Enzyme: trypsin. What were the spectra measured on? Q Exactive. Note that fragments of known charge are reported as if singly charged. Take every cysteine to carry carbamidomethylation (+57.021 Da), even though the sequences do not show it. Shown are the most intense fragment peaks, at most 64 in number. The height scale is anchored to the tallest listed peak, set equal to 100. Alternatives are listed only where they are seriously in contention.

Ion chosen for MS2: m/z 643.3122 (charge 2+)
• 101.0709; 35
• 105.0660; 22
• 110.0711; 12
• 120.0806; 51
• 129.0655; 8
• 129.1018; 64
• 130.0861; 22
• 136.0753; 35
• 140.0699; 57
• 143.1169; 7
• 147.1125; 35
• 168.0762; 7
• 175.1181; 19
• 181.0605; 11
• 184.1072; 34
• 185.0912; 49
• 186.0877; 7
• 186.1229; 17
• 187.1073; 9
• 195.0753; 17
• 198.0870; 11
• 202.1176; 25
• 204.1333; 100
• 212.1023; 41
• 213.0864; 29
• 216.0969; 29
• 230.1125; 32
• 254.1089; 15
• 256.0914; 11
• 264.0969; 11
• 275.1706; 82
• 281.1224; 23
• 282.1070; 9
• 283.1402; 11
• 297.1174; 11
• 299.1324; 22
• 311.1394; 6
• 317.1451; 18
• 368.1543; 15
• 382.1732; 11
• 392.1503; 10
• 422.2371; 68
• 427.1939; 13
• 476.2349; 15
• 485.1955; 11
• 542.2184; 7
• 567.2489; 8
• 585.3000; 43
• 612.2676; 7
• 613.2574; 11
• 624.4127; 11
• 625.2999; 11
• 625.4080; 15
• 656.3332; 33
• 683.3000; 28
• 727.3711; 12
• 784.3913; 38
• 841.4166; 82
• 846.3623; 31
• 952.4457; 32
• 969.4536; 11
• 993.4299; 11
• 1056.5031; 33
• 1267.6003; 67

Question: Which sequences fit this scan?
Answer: QTSQGGAAYFAGK
Match probability: 99%

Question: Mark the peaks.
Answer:
mz,ion
101.0709,a1
120.0806,imm(F)
129.0655,internal GA
129.1018,y1-H2O
130.0861,y1-NH3
136.0753,imm(Y)
147.1125,y1
186.0877,internal QG
186.1229,y2-H2O
187.1073,y2-NH3
198.0870,internal SQ-H2O
202.1176,a2
204.1333,y2
212.1023,b2-H2O
213.0864,b2-NH3
216.0969,internal SQ
230.1125,b2
275.1706,y3
283.1402,internal YF-CO
299.1324,b3-H2O
311.1394,internal YF
317.1451,b3
382.1732,internal AYF
422.2371,y4
427.1939,b4-H2O
485.1955,b5-NH3
542.2184,b6-NH3
585.3000,y5
612.2676,b7-H2O
613.2574,b7-NH3
656.3332,y6
683.3000,b8-H2O
727.3711,y7
784.3913,y8
841.4166,y9
846.3623,b9-H2O
952.4457,y10-NH3
993.4299,b10-H2O
1056.5031,y11